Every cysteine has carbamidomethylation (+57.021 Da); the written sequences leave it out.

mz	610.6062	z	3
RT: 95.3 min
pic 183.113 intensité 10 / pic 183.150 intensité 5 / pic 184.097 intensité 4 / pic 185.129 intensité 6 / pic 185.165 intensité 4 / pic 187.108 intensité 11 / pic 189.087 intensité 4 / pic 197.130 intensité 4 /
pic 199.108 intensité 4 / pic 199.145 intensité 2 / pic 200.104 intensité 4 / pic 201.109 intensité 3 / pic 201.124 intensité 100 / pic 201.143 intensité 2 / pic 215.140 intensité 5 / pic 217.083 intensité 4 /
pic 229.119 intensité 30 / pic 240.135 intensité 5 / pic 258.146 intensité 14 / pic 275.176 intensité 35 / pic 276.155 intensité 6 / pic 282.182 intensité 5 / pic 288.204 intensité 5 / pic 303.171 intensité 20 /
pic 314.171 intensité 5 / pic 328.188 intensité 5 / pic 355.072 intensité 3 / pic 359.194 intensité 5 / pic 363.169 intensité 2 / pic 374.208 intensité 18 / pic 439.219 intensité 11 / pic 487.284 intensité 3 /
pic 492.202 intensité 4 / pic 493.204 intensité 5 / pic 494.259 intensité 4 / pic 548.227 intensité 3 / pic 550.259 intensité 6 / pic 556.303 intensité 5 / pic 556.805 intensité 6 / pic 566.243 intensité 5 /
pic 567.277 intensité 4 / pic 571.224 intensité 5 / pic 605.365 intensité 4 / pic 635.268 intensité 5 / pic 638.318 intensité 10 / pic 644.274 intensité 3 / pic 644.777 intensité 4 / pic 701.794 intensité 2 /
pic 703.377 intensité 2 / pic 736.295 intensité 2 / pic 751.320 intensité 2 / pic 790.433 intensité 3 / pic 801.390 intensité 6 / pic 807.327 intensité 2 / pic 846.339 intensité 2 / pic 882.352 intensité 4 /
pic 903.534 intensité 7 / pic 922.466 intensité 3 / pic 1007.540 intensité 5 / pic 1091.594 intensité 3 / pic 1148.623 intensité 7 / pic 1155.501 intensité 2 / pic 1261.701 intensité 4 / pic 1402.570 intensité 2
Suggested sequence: DLVVDMGQFYAQYEK plus an aluminium ion in place of three protons (+23.958 Da), site not determined, fairly confident, 90%
Peak assignments:
pic 183.113 intensité 10 unknown / pic 183.150 intensité 5 unknown / pic 184.097 intensité 4 unknown / pic 185.129 intensité 6 unknown / pic 185.165 intensité 4 unknown / pic 187.108 intensité 11 unknown / pic 189.087 intensité 4 unknown / pic 197.130 intensité 4 unknown /
pic 199.108 intensité 4 unknown / pic 199.145 intensité 2 internal-VV / pic 200.104 intensité 4 internal-AQ / pic 201.109 intensité 3 unknown / pic 201.124 intensité 100 a2 / pic 201.143 intensité 2 unknown / pic 215.140 intensité 5 unknown / pic 217.083 intensité 4 unknown /
pic 229.119 intensité 30 b2 / pic 240.135 intensité 5 unknown / pic 258.146 intensité 14 y2-18 / pic 275.176 intensité 35 unknown / pic 276.155 intensité 6 y2 / pic 282.182 intensité 5 unknown / pic 288.204 intensité 5 unknown / pic 303.171 intensité 20 unknown /
pic 314.171 intensité 5 unknown / pic 328.188 intensité 5 b3 / pic 355.072 intensité 3 unknown / pic 359.194 intensité 5 unknown / pic 363.169 intensité 2 internal-YAQ / pic 374.208 intensité 18 unknown / pic 439.219 intensité 11 y3 / pic 487.284 intensité 3 unknown /
pic 492.202 intensité 4 unknown / pic 493.204 intensité 5 unknown / pic 494.259 intensité 4 unknown / pic 548.227 intensité 3 b5-18 / pic 550.259 intensité 6 y4-17 / pic 556.303 intensité 5 unknown / pic 556.805 intensité 6 unknown / pic 566.243 intensité 5 b5 /
pic 567.277 intensité 4 y4 / pic 571.224 intensité 5 unknown / pic 605.365 intensité 4 unknown / pic 635.268 intensité 5 unknown / pic 638.318 intensité 10 y5 / pic 644.274 intensité 3 unknown / pic 644.777 intensité 4 unknown / pic 701.794 intensité 2 unknown /
pic 703.377 intensité 2 unknown / pic 736.295 intensité 2 b7-18 / pic 751.320 intensité 2 unknown / pic 790.433 intensité 3 unknown / pic 801.390 intensité 6 y6 / pic 807.327 intensité 2 unknown / pic 846.339 intensité 2 unknown / pic 882.352 intensité 4 b8 /
pic 903.534 intensité 7 unknown / pic 922.466 intensité 3 unknown / pic 1007.540 intensité 5 unknown / pic 1091.594 intensité 3 unknown / pic 1148.623 intensité 7 unknown / pic 1155.501 intensité 2 unknown / pic 1261.701 intensité 4 unknown / pic 1402.570 intensité 2 unknown

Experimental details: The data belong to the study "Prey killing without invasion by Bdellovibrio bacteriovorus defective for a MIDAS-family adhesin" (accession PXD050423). Sample details: organism: Escherichia coli prey with Bdellovibrio bacteriovorus predator; strain: B. bacteriovorus HD100 Δbd0875 on E. coli S17-1; material: empty bdelloplasts enriched by Percoll gradient; genotype: predator deletion of bd0875 (MIDAS adhesin). Proteins were subjected to digestion with trypsin. Tandem mass spectra were obtained on Q Exactive by means of HCD fragmentation.